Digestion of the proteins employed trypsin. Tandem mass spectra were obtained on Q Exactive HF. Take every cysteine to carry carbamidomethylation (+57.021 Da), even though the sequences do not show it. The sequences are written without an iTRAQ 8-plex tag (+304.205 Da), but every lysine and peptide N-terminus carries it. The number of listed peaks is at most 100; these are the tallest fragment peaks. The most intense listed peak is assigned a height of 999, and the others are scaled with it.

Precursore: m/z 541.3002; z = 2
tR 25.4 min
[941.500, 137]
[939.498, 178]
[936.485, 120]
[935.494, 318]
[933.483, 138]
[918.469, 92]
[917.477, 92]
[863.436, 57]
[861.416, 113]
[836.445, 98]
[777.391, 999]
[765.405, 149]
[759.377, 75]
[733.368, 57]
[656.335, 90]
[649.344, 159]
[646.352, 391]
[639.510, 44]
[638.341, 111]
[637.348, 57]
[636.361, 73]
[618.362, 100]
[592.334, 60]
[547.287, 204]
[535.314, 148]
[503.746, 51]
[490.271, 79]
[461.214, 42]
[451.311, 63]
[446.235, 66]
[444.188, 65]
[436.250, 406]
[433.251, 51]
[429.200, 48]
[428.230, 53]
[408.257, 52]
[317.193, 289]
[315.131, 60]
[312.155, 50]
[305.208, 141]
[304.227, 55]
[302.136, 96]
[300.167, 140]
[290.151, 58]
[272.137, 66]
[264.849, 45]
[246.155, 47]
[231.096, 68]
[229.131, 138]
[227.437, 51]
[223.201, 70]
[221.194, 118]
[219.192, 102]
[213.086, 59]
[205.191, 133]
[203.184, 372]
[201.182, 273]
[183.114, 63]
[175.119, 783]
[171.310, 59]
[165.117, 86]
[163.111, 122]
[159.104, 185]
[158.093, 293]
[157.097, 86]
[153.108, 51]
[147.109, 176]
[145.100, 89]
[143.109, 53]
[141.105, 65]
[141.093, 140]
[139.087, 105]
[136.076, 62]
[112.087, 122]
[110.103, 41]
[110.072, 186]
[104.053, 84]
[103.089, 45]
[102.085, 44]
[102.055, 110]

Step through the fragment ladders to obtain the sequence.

The precursor ion at m/z 541.3002 carries charge 2+, so its neutral mass is 1080.586 Da.

Series: y; read from: C-terminus; start: water plus a proton (19.018):
y1 175.119: +156.101 = R
y2 246.155: +71.036 = A
y3 317.193: +71.038 = A
y4 446.235: +129.042 = E
y5 547.287: +101.052 = T
y6 646.352: +99.065 = V
Between the last y ion and the whole peptide (MH+): 435.24 = M with the terminal +304.21

Take a proton (1.007) as the start and read the b series from the N-terminus:
b1 436.250: +435.243 = M with the terminal +304.21
b2 535.314: +99.064 = V
b3 636.361: +101.047 = T
b4 765.405: +129.044 = E
b5 836.445: +71.040 = A
Taking water and the last b ion from MH+ leaves 227.14 = perhaps A + R, or L/I + N, or Q + V (order unknown)

Peptide: MVTEAAR | calculated mass: 1080.590 Da.

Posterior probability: 99%
Annotation:
ion	m/z
y1	175.119
b1	436.250
y6	646.352
y1-NH3	158.093
y3	317.193
y5	547.287
b4	765.405
b2	535.314
y3-NH3	300.167
y2-NH3	229.131
imm R-NH3	112.087
imm E	102.055
b3-H2O	618.362
b5	836.445
int. TEA	302.136
imm M	104.053
b3	636.361
y4	446.235
y4-H2O	428.230
a1	408.257
y2	246.155